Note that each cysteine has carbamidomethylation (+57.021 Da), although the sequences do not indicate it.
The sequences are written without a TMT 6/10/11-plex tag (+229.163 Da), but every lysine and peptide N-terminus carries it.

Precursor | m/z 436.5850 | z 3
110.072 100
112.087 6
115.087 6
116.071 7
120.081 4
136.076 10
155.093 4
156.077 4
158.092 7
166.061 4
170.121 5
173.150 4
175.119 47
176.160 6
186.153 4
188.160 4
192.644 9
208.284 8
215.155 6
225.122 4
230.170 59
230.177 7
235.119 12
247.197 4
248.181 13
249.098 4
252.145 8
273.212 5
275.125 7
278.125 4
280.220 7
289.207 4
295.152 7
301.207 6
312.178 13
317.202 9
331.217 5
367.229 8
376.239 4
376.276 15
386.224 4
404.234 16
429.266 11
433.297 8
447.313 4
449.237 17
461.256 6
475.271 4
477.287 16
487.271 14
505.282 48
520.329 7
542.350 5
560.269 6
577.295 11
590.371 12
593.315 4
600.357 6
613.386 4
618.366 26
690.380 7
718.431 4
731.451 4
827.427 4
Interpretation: SSTLLQHHR [firm]
PTMs: only the fixed ones | Elemental formula: C53[13C]4H95N18[15N]O16 | Explained intensity: 65% | Bonds covered: 8 of 8 | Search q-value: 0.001 | Residues whose order the peaks leave open: none
Ions assigned: 110.07 Imm-H, 230.17 intact tag, 505.28 b3, 175.12 y1, 618.37 b4, 449.24 y3, 477.29 a3, 404.23 b2, 487.27 b3-H2O, 312.18 y2, 590.37 a4, 577.30 y4, 317.20 b1, 275.13 HH internal, 158.09 y1-NH3, 295.15 y2-NH3, 690.38 y5, 560.27 y4-NH3, 600.36 b4-H2O, 112.09 Imm-R-NH3, 731.45 b5, 289.21 a1, 225.12 y3++, 376.24 a2, 386.22 b2-H2O

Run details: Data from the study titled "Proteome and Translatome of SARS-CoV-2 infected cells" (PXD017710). This sample is of Homo sapiens origin. Sample details: run type: fraction series; material: cells; fraction: 8. Cleaved with trypsin. Tandem mass spectra were obtained on Q Exactive HF by means of HCD fragmentation.